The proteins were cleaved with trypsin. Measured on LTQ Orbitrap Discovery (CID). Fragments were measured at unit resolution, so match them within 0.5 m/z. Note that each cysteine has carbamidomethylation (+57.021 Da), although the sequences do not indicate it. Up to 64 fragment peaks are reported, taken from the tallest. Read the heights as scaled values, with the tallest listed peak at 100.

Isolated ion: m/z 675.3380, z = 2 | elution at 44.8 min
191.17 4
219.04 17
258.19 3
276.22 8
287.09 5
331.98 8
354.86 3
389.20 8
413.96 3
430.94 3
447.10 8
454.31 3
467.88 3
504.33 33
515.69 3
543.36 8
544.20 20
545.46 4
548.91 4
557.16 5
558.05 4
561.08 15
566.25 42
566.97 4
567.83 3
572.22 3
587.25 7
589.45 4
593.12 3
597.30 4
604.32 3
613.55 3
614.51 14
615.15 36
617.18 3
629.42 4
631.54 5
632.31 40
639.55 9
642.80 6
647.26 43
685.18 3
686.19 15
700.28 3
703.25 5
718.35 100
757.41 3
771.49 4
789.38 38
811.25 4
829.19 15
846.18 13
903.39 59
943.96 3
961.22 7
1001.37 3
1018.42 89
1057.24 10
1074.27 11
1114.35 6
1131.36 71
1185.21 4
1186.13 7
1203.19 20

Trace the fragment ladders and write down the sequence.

The 2+ precursor ion, m/z 675.3380, has neutral mass 1348.661 Da.

y ions, from the C-terminus, starting at water plus a proton (19.018):
y2 276.22: +257.20 = perhaps A + W, or C(+57.02) + P, or E + K/Q, or R + T (order unknown)
y3 389.20: +112.98 = L/I
y4 504.33: +115.13 = D
y 647.26: +142.93 = a gap, not read here
y 718.35: +71.09 = A
y 789.38: +71.03 = A
y 903.39: +114.01 = N
y 1018.42: +115.03 = D
y 1131.36: +112.94 = L/I
Remaining mass between the last y ion and MH+: 218.31 = perhaps A + F, or A + M(+15.99), or M + S (order unknown)

Reading from the N-terminal end, the b series starts at a proton (1.007):
b2 219.04: +218.03 = perhaps A + F, or A + M(+15.99), or M + S (order unknown)
b3 331.98: +112.94 = L/I
b4 447.10: +115.12 = D
b5 561.08: +113.98 = N
b6 632.31: +71.23 = A
b7 703.25: +70.94 = A
b 846.18: +142.93 = a gap, not read here
b 961.22: +115.04 = D
b 1074.27: +113.05 = L/I
Remainder from the last b ion to MH+ minus water: 257.39 = perhaps A + W, or C(+57.02) + P, or E + K/Q, or R + T (order unknown)

From these steps alone: [218.03]LDNAA[142.93]DL[257.20]. Leu and Ile weigh the same, so both are written L.

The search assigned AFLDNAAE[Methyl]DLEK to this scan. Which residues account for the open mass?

218.03 = AF (calculated 218.106)
142.93 = E[Methyl] (calculated 143.058)
257.20 = EK (calculated 257.138)
Whole peptide: calculated 1348.651 Da, measured 1348.661.

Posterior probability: 90%
Labelled peaks: 276.22 y2, 389.20 y3, 504.33 y4, 647.26 y5, 718.35 y6, 789.38 y7, 903.39 y8, 1018.42 y9, 1131.36 y10, 566.25 y10++, 219.04 b2, 331.98 b3, 447.10 b4, 561.08 b5, 632.31 b6, 703.25 b7, 846.18 b8, 961.22 b9, 1074.27 b10, 258.19 y2-H2O, 700.28 y6-H2O, 1001.37 y9-NH3, 543.36 b5-H2O, 544.20 b5-NH3, 615.15 b6-NH3, 685.18 b7-H2O, 686.19 b7-NH3, 829.19 b8-NH3, 1057.24 b10-NH3, 191.17 a2, 604.32 a6